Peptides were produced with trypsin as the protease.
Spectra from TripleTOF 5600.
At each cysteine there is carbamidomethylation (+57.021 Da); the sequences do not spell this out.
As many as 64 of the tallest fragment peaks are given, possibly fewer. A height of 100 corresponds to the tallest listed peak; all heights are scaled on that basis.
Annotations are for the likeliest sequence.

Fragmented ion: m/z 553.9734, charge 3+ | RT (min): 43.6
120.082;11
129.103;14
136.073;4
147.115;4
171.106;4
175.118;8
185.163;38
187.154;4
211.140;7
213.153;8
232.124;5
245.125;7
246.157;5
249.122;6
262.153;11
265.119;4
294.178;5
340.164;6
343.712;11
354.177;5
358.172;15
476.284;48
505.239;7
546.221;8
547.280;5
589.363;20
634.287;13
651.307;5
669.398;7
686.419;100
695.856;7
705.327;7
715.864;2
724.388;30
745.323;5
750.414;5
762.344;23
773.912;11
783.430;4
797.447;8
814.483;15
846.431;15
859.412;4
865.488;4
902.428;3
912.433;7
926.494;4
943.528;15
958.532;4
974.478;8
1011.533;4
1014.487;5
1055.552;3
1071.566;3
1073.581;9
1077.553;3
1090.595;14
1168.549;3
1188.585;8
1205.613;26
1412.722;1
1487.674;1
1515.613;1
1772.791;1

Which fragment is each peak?
175.118 (y1+), 262.153 (y2+), 476.284 (y4+), 589.363 (y5+), 686.419 (y6+), 343.712 (y6++), 814.483 (y7+), 943.528 (y8+), 1090.595 (y9+), 1205.613 (y10+), 724.388 (y13++), 773.912 (y14++), 846.431 (b8+), 974.478 (b9+), 1071.566 (b10+), 245.125 (y2-NH3+), 669.398 (y6-NH3+), 797.447 (y7-NH3+), 926.494 (y8-NH3+), 1073.581 (y9-NH3+), 1188.585 (y10-NH3+), 715.864 (y13-NH3++), 185.163 (a2+), 358.172 (int. GGKD), 120.082 (imm(F))

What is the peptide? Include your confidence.
LVGGKDFEQPLTISR - 99%